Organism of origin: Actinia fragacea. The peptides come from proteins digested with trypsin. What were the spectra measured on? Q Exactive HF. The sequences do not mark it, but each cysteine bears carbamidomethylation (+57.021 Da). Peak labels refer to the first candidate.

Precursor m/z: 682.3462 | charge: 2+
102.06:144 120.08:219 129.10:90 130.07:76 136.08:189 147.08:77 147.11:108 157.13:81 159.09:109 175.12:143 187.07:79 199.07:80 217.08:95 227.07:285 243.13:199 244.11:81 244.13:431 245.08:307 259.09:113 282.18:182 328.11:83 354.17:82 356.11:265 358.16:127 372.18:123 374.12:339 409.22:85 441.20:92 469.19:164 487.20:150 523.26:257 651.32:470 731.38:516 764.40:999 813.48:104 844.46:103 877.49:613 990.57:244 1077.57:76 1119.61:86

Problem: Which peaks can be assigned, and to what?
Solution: y1 at 175.12; y3 at 409.22; y4 at 523.26; y5 at 651.32; y6 at 764.40; y7 at 877.49; y8 at 990.57; y9 at 1119.61; b2 at 245.08; b3 at 374.12; b4 at 487.20; b2-H2O at 227.07; b3-H2O at 356.11; b4-H2O at 469.19; a1 at 102.06; a2 at 217.08; EL internal at 243.13; DEL internal at 358.16; imm F at 120.08

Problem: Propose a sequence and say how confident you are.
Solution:
* EDELLLQNFSR	confident, 99%

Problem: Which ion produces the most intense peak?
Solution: m/z 764.40 corresponds to y6, i.e. the last 6 residues (LQNFSR), charge 1+.